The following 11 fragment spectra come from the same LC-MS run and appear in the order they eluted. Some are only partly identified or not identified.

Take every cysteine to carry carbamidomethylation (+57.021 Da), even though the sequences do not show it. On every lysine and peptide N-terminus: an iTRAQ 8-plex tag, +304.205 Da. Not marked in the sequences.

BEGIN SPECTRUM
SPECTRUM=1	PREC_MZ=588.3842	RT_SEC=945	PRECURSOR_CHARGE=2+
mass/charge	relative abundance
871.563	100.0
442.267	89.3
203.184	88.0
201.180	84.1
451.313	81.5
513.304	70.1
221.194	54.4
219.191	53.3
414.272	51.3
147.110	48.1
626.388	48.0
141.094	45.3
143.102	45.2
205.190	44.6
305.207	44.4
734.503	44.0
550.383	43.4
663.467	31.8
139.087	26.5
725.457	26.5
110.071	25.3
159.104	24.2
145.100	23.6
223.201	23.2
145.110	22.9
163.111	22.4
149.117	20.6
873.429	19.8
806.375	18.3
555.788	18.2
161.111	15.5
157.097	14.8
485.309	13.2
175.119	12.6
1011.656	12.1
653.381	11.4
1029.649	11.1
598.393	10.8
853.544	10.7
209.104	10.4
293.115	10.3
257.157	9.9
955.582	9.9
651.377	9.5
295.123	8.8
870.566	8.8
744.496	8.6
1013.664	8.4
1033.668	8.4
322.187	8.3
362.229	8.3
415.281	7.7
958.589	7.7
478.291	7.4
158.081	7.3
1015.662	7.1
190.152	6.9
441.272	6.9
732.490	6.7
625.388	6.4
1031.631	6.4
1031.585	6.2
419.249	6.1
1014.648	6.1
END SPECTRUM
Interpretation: no confident match

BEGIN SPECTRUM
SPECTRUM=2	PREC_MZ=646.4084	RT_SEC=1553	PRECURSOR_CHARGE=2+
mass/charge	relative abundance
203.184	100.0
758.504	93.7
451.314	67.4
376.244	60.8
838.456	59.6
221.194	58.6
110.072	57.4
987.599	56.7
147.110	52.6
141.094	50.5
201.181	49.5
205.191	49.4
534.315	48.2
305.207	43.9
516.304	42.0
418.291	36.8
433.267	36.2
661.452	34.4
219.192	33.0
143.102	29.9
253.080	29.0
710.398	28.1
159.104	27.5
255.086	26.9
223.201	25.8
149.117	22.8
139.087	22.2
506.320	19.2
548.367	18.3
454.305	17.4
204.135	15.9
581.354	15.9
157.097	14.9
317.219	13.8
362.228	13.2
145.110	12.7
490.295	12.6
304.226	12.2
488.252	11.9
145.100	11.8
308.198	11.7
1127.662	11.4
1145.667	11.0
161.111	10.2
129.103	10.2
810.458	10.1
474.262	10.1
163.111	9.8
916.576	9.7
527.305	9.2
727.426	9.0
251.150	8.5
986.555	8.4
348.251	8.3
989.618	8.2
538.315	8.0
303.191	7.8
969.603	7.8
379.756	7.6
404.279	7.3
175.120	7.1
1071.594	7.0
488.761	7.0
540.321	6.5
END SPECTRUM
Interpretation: ASAPPLK
Probability correct: 0.30
Peak identities: 348.251 a1 | 376.244 b1 | 379.756 y4²⁺ | 451.314 y1 | 506.320 a3 | 516.304 b3-H2O | 534.315 b3 | 661.452 y3 | 758.504 y4 | 916.576 y6

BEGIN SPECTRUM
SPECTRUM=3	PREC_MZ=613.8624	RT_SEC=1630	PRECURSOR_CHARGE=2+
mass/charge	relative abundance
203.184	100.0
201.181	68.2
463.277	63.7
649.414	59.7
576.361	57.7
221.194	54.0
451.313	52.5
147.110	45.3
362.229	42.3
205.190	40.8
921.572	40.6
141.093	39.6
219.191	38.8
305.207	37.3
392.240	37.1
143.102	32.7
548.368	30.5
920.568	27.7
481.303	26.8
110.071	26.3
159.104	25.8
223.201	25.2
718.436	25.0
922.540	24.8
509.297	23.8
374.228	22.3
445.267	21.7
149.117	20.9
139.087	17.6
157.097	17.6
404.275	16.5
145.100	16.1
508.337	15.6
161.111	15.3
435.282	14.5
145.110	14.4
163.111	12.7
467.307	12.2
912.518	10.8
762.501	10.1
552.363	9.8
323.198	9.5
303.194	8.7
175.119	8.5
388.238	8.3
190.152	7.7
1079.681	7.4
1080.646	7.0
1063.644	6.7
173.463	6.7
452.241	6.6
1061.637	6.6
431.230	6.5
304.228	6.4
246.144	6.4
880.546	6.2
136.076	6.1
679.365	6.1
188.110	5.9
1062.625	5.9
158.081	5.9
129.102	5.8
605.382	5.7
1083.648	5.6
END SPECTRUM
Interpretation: no confident match

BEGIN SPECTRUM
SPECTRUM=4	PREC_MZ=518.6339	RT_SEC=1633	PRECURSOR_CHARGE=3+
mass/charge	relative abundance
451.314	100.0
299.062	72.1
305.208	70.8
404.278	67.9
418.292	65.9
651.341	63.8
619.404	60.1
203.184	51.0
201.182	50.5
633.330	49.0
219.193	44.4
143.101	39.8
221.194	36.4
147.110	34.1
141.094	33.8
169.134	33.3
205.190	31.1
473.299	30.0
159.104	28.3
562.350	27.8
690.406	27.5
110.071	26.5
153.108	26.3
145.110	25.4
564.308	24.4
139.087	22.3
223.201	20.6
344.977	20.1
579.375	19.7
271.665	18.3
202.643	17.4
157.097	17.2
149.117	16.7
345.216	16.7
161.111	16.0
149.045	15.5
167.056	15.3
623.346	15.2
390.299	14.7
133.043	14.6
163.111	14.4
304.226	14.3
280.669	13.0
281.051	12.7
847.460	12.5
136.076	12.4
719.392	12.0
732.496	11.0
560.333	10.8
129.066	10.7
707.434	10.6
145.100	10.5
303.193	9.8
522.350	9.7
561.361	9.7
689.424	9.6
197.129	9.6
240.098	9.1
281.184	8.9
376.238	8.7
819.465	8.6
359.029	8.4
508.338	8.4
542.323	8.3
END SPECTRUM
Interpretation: VCSPVQQK
Probability correct: 0.90
Elemental formula: C53[13C]14H116N18[15N]2O19S
Theoretical neutral mass: 1552.8857 Da
Matched intensity: 33%
Bonds covered: 6 of 7
Residues whose order the peaks leave open: P4-V5
Peak identities: 133.043 C(cam) immonium | 305.208 cleaved tag | 404.278 b1 | 451.314 y1 | 561.361 y2-H2O | 562.350 y2-NH3 | 564.308 b2 | 579.375 y2 | 623.346 a3 | 633.330 b3-H2O | 651.341 b3 | 689.424 y3-H2O | 690.406 y3-NH3 | 707.434 y3 | 819.465 a5 | 847.460 b5

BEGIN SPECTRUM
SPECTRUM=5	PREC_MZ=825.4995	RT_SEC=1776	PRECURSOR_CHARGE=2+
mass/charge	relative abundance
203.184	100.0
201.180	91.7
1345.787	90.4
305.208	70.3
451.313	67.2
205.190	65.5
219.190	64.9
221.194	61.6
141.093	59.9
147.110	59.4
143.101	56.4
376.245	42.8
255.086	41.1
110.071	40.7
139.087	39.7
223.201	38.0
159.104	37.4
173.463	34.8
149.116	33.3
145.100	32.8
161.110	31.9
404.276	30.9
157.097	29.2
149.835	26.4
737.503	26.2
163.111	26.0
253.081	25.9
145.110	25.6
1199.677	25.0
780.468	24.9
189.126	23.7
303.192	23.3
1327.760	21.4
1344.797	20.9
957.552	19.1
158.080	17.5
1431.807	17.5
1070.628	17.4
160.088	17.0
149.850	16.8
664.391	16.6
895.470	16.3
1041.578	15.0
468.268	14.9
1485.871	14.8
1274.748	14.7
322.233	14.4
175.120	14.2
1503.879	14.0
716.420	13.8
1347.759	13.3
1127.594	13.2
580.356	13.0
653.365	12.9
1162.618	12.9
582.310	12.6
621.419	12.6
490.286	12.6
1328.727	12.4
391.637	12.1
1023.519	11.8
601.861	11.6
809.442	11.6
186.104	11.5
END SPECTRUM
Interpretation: no peptide assigned

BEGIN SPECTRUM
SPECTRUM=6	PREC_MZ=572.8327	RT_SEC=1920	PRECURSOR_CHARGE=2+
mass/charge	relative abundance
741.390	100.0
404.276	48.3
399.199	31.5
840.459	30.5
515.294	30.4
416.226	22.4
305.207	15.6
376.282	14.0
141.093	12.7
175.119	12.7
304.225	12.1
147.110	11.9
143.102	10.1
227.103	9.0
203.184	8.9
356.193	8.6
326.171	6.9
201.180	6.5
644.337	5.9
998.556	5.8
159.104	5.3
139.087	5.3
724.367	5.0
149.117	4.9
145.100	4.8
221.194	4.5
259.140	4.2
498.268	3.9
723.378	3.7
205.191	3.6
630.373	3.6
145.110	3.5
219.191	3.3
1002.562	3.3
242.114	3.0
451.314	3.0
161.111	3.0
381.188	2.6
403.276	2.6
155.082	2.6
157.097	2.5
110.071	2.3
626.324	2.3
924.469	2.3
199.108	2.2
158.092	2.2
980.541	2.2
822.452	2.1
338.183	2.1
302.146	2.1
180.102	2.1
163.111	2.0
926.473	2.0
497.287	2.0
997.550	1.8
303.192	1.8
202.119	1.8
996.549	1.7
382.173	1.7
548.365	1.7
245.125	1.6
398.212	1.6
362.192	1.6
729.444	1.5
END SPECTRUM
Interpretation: VPEVPGSR
Probability correct: 0.90
Elemental formula: C43[13C]7H85N14[15N]O15
Theoretical neutral mass: 1143.6555 Da
Matched intensity: 49%
Bonds covered: 5 of 7
Residues whose order the peaks leave open: P5-S7
Peak identities: 155.082 internal PG | 158.092 y1-NH3 | 175.119 y1 | 199.108 internal PE-CO | 227.103 internal PE | 242.114 internal PGS | 245.125 y2-NH3 | 302.146 y3-NH3 | 326.171 internal PEV | 362.192 y7-H2O²⁺ | 398.212 y4-H2O | 399.199 y4-NH3 | 416.226 y4 | 497.287 y5-H2O | 498.268 y5-NH3 | 515.294 y5 | 626.324 y6-H2O | 630.373 b3 | 644.337 y6 | 723.378 y7-H2O | 724.367 y7-NH3 | 729.444 b4 | 741.390 y7

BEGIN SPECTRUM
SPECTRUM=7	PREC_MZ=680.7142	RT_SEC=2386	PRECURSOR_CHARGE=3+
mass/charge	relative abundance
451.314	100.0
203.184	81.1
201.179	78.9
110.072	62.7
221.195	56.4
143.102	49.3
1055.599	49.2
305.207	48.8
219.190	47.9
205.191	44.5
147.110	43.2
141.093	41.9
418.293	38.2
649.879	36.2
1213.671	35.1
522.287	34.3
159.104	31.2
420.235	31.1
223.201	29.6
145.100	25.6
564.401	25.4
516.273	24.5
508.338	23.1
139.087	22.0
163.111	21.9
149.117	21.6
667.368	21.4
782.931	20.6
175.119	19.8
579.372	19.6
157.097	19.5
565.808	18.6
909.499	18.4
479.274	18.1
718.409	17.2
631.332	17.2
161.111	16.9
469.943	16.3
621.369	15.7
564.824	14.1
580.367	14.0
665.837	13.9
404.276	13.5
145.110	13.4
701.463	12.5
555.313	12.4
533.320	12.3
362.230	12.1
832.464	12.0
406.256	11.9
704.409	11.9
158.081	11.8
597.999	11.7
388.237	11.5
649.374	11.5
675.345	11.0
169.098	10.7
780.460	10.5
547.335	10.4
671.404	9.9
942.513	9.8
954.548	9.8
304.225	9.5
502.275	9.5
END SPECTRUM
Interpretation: RPGEEGTVMSLAGK
Probability correct: 0.70
Peak identities: 451.314 y1 | 508.338 y2 | 516.273 b7²⁺ | 565.808 b8²⁺ | 579.372 y3 | 631.332 b9²⁺ | 665.837 b10-H2O²⁺

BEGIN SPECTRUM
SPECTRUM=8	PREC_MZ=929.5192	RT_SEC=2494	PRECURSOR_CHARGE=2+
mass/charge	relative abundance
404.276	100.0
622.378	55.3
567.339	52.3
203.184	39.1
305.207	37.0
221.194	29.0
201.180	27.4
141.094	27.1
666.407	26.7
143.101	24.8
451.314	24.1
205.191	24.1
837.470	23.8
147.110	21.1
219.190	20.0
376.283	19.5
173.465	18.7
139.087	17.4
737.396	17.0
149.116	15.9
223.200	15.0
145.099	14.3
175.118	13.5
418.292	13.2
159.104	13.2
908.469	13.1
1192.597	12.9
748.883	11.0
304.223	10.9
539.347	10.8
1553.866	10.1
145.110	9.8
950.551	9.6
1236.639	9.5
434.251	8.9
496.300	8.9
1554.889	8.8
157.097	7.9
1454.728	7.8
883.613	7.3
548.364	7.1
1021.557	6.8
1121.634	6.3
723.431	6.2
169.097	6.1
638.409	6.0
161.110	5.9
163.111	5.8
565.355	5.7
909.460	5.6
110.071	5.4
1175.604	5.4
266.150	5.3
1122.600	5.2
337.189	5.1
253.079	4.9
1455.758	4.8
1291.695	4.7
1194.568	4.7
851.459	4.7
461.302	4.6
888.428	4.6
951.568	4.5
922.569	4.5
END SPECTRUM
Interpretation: no confident match

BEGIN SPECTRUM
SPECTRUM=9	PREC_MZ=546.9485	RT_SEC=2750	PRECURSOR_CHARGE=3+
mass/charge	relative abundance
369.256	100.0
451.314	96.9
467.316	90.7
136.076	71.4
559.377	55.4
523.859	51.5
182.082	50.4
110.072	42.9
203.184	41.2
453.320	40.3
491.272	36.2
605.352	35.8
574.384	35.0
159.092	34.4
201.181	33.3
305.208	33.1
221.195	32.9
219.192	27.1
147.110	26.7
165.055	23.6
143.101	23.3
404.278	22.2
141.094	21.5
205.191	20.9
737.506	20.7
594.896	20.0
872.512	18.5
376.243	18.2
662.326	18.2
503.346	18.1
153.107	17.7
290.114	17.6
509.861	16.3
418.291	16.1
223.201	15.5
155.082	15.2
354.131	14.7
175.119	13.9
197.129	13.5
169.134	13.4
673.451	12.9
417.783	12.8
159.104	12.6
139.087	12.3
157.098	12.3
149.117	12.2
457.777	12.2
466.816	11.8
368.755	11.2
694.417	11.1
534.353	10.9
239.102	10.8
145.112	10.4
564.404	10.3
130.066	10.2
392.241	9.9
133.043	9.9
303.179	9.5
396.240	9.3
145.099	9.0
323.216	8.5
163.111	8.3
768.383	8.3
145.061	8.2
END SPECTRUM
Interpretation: ADYNSWM(ox)K
Probability correct: 0.90
Elemental formula: C59[13C]14H111N17[15N]2O21S
Theoretical neutral mass: 1637.8333 Da
Matched intensity: 18%
Bonds covered: 4 of 7
Residues whose order the peaks leave open: Y3-N4, S5-M7
Peak identities: 136.076 Y immonium | 159.092 W immonium | 376.243 b1 | 451.314 y1 | 491.272 b2 | 534.353 y2-CH4SO | 768.383 b4

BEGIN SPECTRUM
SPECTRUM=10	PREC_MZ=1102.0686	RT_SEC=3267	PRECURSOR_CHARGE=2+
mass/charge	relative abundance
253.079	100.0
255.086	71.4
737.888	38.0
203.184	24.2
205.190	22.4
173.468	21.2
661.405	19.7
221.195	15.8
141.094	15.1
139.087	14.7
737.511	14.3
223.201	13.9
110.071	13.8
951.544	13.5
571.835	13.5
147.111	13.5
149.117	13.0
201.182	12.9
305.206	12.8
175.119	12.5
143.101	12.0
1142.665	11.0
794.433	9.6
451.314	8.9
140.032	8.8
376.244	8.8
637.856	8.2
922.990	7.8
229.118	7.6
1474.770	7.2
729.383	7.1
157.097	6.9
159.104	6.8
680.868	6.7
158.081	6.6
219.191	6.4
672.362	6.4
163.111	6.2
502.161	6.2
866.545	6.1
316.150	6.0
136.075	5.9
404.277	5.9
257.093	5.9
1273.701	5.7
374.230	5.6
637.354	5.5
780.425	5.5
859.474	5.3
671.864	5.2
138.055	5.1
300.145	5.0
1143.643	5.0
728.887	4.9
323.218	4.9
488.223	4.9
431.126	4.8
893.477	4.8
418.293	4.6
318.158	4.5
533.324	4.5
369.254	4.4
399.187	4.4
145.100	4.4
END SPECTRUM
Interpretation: no reliable match

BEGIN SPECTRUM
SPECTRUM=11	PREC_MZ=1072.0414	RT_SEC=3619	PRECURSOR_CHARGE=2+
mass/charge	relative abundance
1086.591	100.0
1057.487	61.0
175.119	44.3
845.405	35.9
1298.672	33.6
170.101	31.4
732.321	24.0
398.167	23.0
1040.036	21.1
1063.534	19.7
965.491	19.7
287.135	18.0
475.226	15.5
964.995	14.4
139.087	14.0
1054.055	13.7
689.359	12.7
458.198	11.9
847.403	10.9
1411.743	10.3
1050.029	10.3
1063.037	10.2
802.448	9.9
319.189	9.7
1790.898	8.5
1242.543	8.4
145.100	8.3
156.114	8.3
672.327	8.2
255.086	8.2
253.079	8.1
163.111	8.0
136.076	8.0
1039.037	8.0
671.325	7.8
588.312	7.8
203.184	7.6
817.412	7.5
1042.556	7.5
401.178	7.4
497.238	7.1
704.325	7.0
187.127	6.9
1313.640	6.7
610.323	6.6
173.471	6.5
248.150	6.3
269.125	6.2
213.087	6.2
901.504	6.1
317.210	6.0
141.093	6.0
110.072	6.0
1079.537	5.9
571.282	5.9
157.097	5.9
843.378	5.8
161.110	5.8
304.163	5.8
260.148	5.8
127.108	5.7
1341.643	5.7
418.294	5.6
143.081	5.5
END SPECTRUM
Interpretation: none found

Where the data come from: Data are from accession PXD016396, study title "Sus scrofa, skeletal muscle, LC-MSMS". Sample origin: Sus scrofa domesticus. The proteins were cleaved with trypsin. Instrument: Orbitrap Fusion; fragmentation: HCD.